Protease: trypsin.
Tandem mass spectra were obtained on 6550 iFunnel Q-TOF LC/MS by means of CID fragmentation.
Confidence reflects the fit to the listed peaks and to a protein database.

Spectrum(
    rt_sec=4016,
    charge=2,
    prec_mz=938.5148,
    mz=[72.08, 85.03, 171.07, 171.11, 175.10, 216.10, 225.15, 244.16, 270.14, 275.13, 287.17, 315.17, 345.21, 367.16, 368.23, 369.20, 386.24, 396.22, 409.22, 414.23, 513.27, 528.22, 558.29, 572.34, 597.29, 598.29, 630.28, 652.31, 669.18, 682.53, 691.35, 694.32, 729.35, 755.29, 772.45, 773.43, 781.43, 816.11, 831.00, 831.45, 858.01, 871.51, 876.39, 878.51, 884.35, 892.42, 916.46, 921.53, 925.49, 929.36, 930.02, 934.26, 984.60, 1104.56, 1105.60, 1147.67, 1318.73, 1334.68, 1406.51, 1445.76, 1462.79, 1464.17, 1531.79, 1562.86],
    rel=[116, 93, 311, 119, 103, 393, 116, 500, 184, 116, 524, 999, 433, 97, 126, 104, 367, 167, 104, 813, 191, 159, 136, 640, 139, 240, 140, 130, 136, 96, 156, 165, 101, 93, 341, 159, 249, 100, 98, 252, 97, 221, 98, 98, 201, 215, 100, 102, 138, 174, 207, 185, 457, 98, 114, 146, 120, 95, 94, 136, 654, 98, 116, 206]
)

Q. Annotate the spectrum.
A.
72.08 → Imm-V
171.11 → internal AV
216.10 → b3
244.16 → y2
287.17 → a4
315.17 → b4
345.21 → y3
386.24 → a5
396.22 → b5-H2O
414.23 → b5
558.29 → b7
572.34 → y6
597.29 → b8-H2O
729.35 → b9
772.45 → y8
781.43 → y16 2+
871.51 → y9
892.42 → b10
930.02 → precursor-NH3 2+
984.60 → y10
1104.56 → b12
1147.67 → y11
1318.73 → y13
1445.76 → y15-NH3
1462.79 → y15
1531.79 → b17

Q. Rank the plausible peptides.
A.
#1 SGAVVGSGNYIVTVGLGTPK	98%

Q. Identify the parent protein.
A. Aspartic proteinase nepenthesin-2 (L484_007149, W9S7C8, Morus notabilis), residues 136 to 155.